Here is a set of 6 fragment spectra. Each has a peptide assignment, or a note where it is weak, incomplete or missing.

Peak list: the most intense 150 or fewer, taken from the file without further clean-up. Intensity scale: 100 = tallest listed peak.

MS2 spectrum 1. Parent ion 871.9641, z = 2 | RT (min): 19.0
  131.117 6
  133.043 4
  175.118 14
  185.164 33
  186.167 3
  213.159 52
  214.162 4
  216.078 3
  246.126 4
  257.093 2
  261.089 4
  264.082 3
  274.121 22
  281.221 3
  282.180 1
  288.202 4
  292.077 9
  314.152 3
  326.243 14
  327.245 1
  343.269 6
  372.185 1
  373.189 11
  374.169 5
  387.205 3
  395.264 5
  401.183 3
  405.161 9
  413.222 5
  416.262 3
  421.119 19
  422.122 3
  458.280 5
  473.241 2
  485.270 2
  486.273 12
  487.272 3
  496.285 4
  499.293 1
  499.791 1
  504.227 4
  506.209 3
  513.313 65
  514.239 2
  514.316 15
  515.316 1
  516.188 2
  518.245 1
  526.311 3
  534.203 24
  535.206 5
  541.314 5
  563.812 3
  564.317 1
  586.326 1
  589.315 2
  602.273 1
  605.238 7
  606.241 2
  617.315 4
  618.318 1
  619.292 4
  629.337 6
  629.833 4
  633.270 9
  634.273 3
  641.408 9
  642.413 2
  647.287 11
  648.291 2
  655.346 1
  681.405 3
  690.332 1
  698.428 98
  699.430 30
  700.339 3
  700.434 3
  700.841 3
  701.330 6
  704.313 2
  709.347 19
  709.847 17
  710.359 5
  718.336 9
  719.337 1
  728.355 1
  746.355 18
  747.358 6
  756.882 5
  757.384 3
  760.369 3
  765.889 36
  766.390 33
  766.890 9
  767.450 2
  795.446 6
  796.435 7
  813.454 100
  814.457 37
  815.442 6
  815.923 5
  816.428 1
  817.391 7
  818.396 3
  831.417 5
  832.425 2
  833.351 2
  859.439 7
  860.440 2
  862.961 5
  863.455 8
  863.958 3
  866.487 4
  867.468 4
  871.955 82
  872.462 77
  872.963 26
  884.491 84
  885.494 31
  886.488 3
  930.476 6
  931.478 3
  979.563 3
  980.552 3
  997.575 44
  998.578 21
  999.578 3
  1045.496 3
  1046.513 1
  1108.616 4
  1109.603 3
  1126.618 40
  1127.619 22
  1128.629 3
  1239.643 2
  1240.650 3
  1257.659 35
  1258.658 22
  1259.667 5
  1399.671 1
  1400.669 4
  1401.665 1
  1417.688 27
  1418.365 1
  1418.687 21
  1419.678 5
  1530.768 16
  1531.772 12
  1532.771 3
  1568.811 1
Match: LVLC(+57.02)MELAN(+0.98)GKPQIR (prob. 0.99)
Share of listed intensity explained: 77% | Bonds covered: 13 of 14 | Order not fixed by the main ion series: L1-V2
Matched peaks: 175.118: y1; 288.202: y2; 416.262: y3; 513.313: y4; 641.408: y5; 698.428: y6; 813.454: y7; 884.491: y8; 997.575: y9; 499.293: y9^2; 1126.618: y10; 563.812: y10^2; 1257.659: y11; 629.337: y11^2; 1417.688: y12; 709.347: y12^2; 1530.768: y13; 765.889: y13^2; 213.159: b2; 326.243: b3; 486.273: b4; 617.315: b5; 746.355: b6; 859.439: b7; 930.476: b8; 1045.496: b9; 1568.811: b14; 496.285: y4-NH3; 681.405: y6-NH3; 796.435: y7-NH3; 867.468: y8-NH3; 980.552: y9-NH3; 1108.616: y10-H2O; 1239.643: y11-H2O; 1399.671: y12-H2O; 1400.669: y12-NH3; 700.339: y12-H2O^2; 700.841: y12-NH3^2; 756.882: y13-H2O^2; 185.164: a2; 458.280: a4; 589.315: a5; 862.961: precursor-H2O^2; 863.455: precursor-NH3^2; 246.126: internal LC(+57.02)-CO; 261.089: internal ME; 264.082: internal C(+57.02)M-CO; 274.121: internal LC(+57.02); 292.077: internal C(+57.02)M; 372.185: internal AN(+0.98)GK; 373.189: internal VLC(+57.02); 405.161: internal LC(+57.02)M; 421.119: internal C(+57.02)ME; 504.227: internal VLC(+57.02)M; 534.203: internal LC(+57.02)ME; 133.043: imm. C(cam); 186.167: a2+i; 214.162: b2+i; 327.245: b3+i; 422.122: internal C(+57.02)ME+i; 487.272: b4+i; 499.791: y9^2+i; 514.316: y4+i; 515.316: y4+2i; 535.206: internal LC(+57.02)ME+i; 564.317: y10^2+i; 618.318: b5+i; 629.833: y11^2+i; 642.413: y5+i; 699.430: y6+i; 700.434: y6+2i; 709.847: y12^2+i; 747.358: b6+i; 757.384: y13-H2O^2+i; 766.390: y13^2+i; 766.890: y13^2+2i; 814.457: y7+i; 860.440: b7+i; 863.958: precursor-NH3^2+i; 885.494: y8+i; 931.478: b8+i; 998.578: y9+i; 999.578: y9+2i; 1127.619: y10+i; 1128.629: y10+2i; 1240.650: y11-H2O+i; 1258.658: y11+i; 1259.667: y11+2i; 1401.665: y12-NH3+i; 1418.687: y12+i; 1419.678: y12+2i; 1531.772: y13+i; 1532.771: y13+2i

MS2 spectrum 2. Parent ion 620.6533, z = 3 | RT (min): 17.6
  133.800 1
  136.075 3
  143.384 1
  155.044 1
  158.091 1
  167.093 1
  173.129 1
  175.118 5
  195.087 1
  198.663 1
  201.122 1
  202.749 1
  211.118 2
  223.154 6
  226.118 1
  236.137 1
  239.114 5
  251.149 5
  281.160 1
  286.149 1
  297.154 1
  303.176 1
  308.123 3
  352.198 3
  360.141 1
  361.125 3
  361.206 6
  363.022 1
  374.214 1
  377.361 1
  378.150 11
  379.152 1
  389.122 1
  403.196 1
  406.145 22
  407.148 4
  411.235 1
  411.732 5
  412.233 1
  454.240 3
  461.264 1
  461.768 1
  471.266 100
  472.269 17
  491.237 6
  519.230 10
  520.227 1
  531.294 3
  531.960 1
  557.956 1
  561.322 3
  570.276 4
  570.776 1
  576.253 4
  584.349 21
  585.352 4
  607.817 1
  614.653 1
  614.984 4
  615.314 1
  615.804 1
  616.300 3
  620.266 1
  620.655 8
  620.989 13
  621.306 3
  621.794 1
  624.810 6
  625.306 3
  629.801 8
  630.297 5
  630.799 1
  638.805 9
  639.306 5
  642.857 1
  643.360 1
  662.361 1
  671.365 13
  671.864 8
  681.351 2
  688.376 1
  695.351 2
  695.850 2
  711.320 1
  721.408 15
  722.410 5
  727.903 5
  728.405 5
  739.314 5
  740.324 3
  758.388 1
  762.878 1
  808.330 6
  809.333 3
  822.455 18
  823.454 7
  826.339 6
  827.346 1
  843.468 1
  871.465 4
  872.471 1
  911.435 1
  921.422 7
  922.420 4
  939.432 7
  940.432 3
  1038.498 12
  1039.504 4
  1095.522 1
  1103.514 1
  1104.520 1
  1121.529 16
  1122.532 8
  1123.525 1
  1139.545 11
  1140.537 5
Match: GN(-17.03)NHLGYSLVTHIPAGAR (prob. 0.35); else GNN(-17.03)HLGYSLVTHIPAGAR (prob. 0.35)
Positional isomers that this scan does not fully resolve.
Matched peaks (top candidate): 175.118: y1; 303.176: y3; 374.214: y4; 471.266: y5; 236.137: y5^2; 584.349: y6; 721.408: y7; 361.206: y7^2; 822.455: y8; 411.732: y8^2; 461.264: y9^2; 561.322: y11^2; 642.857: y12^2; 671.365: y13^2; 727.903: y14^2; 531.294: y15^3; 155.044: b2; 406.145: b4; 519.230: b5; 576.253: b6; 739.314: b7; 826.339: b8; 939.432: b9; 1038.498: b10; 1139.545: b11; 570.276: b11^2; 638.805: b12^2; 695.351: b13^2; 158.091: y1-NH3; 286.149: y3-NH3; 454.240: y5-NH3; 662.361: y13-H2O^2; 389.122: b4-NH3; 808.330: b8-H2O; 921.422: b9-H2O; 1121.529: b11-H2O; 629.801: b12-H2O^2; 378.150: a4; 491.237: a5; 711.320: a7; 911.435: a9; 614.653: precursor-H2O^3; 614.984: precursor-NH3^3; 620.655: precursor^3; 173.129: internal SL-CO; 201.122: internal SL; 211.118: internal TH-CO; 223.154: internal HL-CO; 226.118: internal PAG; 239.114: internal TH; 251.149: internal HL; 297.154: internal PAGA; 308.123: internal GYS; 352.198: internal THI; 136.075: imm. Y; 379.152: a4+i; 407.148: b4+i; 412.233: y8^2+i; 461.768: y9^2+i; 472.269: y5+i; 570.776: b11^2+i; 585.352: y6+i; 615.314: precursor-NH3^3+i; 620.989: precursor^3+i; 630.297: b12-H2O^2+i; 630.799: b12-H2O^2+2i; 639.306: b12^2+i; 643.360: y12^2+i; 671.864: y13^2+i; 695.850: b13^2+i; 722.410: y7+i; 728.405: y14^2+i; 809.333: b8-H2O+i; 823.454: y8+i; 827.346: b8+i; 922.420: b9-H2O+i; 940.432: b9+i; 1039.504: b10+i; 1122.532: b11-H2O+i

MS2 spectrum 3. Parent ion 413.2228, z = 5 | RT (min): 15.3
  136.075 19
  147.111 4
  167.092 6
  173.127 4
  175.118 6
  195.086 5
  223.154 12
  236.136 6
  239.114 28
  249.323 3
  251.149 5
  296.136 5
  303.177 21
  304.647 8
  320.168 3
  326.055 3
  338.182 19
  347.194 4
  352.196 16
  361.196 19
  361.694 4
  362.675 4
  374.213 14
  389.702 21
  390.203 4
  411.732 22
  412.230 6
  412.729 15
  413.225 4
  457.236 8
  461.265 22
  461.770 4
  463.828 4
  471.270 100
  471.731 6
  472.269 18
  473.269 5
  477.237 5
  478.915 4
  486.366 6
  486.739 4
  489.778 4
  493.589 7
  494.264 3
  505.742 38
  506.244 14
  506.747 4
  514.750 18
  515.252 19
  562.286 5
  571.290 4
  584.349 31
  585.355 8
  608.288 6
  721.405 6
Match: (+57.02)-KGNNHLGYSLVTHIPAGAR (prob. 0.50); else KGNNH(+57.02)LGYSLVTHIPAGAR (prob. 0.15); else K(+57.02)GNNHLGYSLVTHIPAGAR (prob. 0.05)
Positional isomers that this scan does not fully resolve.
Matched peaks (top candidate): 175.118: y1; 303.177: y3; 374.213: y4; 471.270: y5; 236.136: y5^2; 584.349: y6; 721.405: y7; 461.265: y9^2; 608.288: b5; 304.647: b5^2; 361.196: b6^2; 389.702: b7^2; 514.750: b9^2; 571.290: b10^2; 493.589: b13^3; 296.136: b5-NH3^2; 505.742: b9-H2O^2; 562.286: b10-H2O^2; 413.225: precursor^5; 223.154: internal HL-CO; 239.114: internal TH; 251.149: internal HL; 320.168: internal VTH-H2O; 338.182: internal VTH; 352.196: internal THI; 136.075: imm. Y; 361.694: b6^2+i; 390.203: b7^2+i; 461.770: y9^2+i; 472.269: y5+i; 473.269: y5+2i; 506.244: b9-H2O^2+i; 506.747: b9-H2O^2+2i; 515.252: b9^2+i; 585.355: y6+i

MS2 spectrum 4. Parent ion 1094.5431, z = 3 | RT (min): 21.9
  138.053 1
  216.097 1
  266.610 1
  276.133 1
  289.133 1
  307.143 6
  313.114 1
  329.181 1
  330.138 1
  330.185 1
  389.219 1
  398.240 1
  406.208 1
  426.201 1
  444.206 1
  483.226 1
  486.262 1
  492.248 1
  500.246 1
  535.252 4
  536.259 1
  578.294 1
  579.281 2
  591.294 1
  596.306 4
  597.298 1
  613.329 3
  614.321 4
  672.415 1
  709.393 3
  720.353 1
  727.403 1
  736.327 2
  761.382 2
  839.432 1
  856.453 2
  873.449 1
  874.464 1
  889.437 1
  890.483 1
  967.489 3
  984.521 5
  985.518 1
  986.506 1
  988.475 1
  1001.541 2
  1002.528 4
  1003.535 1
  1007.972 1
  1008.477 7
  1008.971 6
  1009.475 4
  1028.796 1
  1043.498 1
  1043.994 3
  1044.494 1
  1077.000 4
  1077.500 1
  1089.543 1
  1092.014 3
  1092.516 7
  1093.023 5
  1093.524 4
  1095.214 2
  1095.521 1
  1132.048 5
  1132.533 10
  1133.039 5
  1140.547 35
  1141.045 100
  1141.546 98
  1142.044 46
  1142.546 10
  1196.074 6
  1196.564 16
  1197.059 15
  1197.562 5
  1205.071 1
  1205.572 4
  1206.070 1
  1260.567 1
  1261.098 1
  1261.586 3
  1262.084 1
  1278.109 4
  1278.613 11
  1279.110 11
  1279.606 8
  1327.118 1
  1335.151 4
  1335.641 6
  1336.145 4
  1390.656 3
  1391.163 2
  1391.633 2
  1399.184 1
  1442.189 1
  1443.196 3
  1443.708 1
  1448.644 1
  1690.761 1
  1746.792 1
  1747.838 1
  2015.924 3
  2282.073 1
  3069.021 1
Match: LGLNSQLFQPPAPEVELGPSRGQ(+0.98)ESNEVC(+57.02)K (prob. 0.65); else LGLNSQLFQPPAPEVELGPSRGQESN(+0.98)EVC(+57.02)K (prob. 0.20)
Positional isomers that this scan does not fully resolve.
Matched peaks (top candidate): 307.143: y2; 406.208: y3; 535.252: y4; 736.327: y6; 1391.633: y12; 1448.644: y13; 1690.761: y15; 2015.924: y18; 1008.477: y18^2; 1043.994: y19^2; 1092.516: y20^2; 1141.045: y21^2; 1205.071: y22^2; 1278.613: y23^2; 1335.151: y24^2; 1399.184: y25^2; 398.240: b4; 613.329: b6; 1001.541: b9; 289.133: y2-H2O; 1132.048: y21-H2O^2; 1132.533: y21-NH3^2; 1196.074: y22-H2O^2; 1196.564: y22-NH3^2; 1390.656: y25-NH3^2; 596.306: b6-NH3; 709.393: b7-NH3; 856.453: b8-NH3; 984.521: b9-NH3; 216.097: internal SQ; 276.133: internal FQ; 329.181: internal SQL; 330.138: internal NSQ; 389.219: internal QLF; 492.248: internal PPAPE; 330.185: internal SQL+i; 536.259: y4+i; 985.518: b9-NH3+i; 1008.971: y18^2+i; 1009.475: y18^2+2i; 1044.494: y19^2+i; 1093.023: y20^2+i; 1093.524: y20^2+2i; 1133.039: y21-NH3^2+i; 1141.546: y21^2+i; 1142.044: y21^2+2i; 1142.546: y21^2+3i; 1197.059: y22-NH3^2+i; 1197.562: y22-NH3^2+2i; 1205.572: y22^2+i; 1206.070: y22^2+2i; 1279.110: y23^2+i; 1279.606: y23^2+2i; 1391.163: y25-NH3^2+i

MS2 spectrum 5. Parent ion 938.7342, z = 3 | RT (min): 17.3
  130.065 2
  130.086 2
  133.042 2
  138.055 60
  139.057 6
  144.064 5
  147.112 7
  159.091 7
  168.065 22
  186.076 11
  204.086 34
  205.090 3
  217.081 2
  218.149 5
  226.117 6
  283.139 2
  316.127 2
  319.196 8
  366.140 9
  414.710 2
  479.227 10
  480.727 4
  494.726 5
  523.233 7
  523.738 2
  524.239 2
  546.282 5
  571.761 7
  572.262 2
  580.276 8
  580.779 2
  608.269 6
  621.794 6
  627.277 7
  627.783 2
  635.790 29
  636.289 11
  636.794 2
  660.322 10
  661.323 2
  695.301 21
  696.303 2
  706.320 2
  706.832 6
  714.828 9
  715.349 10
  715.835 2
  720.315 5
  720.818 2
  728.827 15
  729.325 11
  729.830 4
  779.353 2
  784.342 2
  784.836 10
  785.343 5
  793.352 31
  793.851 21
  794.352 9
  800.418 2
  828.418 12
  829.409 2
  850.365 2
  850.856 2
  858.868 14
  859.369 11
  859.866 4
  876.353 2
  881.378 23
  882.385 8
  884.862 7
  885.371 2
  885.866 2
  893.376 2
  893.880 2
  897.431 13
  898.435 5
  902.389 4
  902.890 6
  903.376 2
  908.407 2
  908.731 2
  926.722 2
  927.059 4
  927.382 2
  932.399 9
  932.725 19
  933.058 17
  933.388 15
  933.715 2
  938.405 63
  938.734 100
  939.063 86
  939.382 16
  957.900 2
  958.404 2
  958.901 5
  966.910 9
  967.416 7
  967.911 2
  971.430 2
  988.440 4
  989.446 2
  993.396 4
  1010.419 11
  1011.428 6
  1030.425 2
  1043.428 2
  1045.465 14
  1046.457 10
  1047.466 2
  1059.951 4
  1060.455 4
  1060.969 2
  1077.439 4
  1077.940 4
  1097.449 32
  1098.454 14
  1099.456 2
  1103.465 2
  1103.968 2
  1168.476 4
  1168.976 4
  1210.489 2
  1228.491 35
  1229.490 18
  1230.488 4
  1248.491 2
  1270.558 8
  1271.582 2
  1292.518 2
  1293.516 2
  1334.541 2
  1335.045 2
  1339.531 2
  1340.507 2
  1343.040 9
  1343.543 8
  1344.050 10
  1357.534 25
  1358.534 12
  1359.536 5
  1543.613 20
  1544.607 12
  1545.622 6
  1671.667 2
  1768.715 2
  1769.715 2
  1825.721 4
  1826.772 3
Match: KTC(+57.02)RNPAC(+57.02)GPQWEMSEWSEC(+57.02)TAK selected as M+1 (prob. 0.99)
Share of listed intensity explained: 59% | Bonds covered: 20 of 22 | Order not fixed by the main ion series: C3-R4, P6-A7
Matched peaks: 147.112: y1; 218.149: y2; 319.196: y3; 479.227: y4; 608.269: y5; 695.301: y6; 881.378: y7; 1010.419: y8; 1097.449: y9; 1228.491: y10; 1357.534: y11; 1543.613: y12; 1671.667: y13; 1768.715: y14; 884.862: y14^2; 1825.721: y15; 993.396: y16^2; 1077.439: y18^2; 1292.518: y21^2; 1343.040: y22^2; 546.282: b4; 660.322: b5; 828.418: b7; 414.710: b7^2; 988.440: b8; 494.726: b8^2; 1045.465: b9; 523.233: b9^2; 571.761: b10^2; 1270.558: b11; 635.790: b11^2; 728.827: b12^2; 793.352: b13^2; 858.868: b14^2; 902.389: b15^2; 966.910: b16^2; 1059.951: b17^2; 1103.465: b18^2; 130.086: y1-NH3; 1210.489: y10-H2O; 1339.531: y11-H2O; 1340.507: y11-NH3; 876.353: y14-NH3^2; 1334.541: y22-NH3^2; 971.430: b8-NH3; 627.277: b11-NH3^2; 720.315: b12-NH3^2; 784.342: b13-H2O^2; 784.836: b13-NH3^2; 850.365: b14-NH3^2; 893.376: b15-H2O^2; 893.880: b15-NH3^2; 957.900: b16-H2O^2; 800.418: a7; 932.399: precursor-H2O^3; 932.725: precursor-NH3^3; 217.081: internal SE; 226.117: internal PQ; 283.139: internal NPA; 316.127: internal WE; 133.042: imm. C(cam); 159.091: imm. W; 523.738: b9^2+i; 524.239: b9^2+2i; 572.262: b10^2+i; 627.783: b11-NH3^2+i; 636.289: b11^2+i; 636.794: b11^2+2i; 661.323: b5+i; 696.303: y6+i; 720.818: b12-NH3^2+i; 729.325: b12^2+i; 729.830: b12^2+2i; 785.343: b13-NH3^2+i; 793.851: b13^2+i; 794.352: b13^2+2i; 859.369: b14^2+i; 859.866: b14^2+2i; 882.385: y7+i; 885.371: y14^2+i; 885.866: y14^2+2i; 902.890: b15^2+i; 933.058: precursor-NH3^3+i; 933.388: precursor-NH3^3+2i; 933.715: precursor-NH3^3+3i; 958.404: b16-H2O^2+i; 958.901: b16-H2O^2+2i; 967.416: b16^2+i; 967.911: b16^2+2i; 989.446: b8+i; 1011.428: y8+i; 1060.455: b17^2+i; 1077.940: y18^2+i; 1098.454: y9+i; 1099.456: y9+2i; 1103.968: b18^2+i; 1229.490: y10+i; 1230.488: y10+2i; 1335.045: y22-NH3^2+i; 1343.543: y22^2+i; 1344.050: y22^2+2i; 1358.534: y11+i; 1359.536: y11+2i; 1544.607: y12+i; 1545.622: y12+2i; 1769.715: y14+i

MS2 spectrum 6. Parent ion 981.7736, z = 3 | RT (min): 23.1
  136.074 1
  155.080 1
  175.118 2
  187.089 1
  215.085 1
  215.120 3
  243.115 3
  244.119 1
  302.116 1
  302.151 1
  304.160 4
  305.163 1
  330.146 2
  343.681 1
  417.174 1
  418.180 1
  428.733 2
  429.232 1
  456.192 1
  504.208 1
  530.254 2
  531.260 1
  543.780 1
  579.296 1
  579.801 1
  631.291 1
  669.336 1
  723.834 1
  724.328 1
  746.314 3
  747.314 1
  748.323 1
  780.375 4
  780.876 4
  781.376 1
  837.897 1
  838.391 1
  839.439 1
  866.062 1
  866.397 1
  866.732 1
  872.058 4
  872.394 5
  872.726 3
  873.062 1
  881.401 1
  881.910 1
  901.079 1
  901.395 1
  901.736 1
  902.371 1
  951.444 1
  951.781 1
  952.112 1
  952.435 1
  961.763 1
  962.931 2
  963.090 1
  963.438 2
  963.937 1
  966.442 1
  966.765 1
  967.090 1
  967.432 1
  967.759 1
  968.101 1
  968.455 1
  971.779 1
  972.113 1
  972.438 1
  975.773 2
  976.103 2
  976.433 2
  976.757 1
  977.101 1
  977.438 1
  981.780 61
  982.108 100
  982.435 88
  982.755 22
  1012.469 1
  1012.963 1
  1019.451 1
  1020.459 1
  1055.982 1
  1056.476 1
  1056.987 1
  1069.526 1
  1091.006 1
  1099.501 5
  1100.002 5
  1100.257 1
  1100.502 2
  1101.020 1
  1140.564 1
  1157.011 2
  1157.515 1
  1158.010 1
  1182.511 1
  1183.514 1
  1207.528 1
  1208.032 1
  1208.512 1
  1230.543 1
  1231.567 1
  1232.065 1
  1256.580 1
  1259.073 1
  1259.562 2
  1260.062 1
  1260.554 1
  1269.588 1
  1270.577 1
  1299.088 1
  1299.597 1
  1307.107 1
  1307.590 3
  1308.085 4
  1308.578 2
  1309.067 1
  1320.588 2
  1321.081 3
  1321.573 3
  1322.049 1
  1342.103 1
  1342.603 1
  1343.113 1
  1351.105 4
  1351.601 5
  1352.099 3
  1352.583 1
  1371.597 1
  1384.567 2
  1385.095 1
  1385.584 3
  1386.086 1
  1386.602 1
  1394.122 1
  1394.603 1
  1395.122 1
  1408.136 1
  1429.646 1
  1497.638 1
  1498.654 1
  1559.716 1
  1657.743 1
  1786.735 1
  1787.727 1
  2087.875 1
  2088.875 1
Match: none found

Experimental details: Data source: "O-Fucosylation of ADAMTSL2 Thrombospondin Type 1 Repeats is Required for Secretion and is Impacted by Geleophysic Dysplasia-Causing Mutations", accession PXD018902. Organism(s): Mus musculus. Sample details: strain: HEK293T (expression host); material: purified recombinant ADAMTSL2-Myc-6xHis protein. Digestion protease: trypsin. Instrument: Q Exactive (fragmentation by HCD).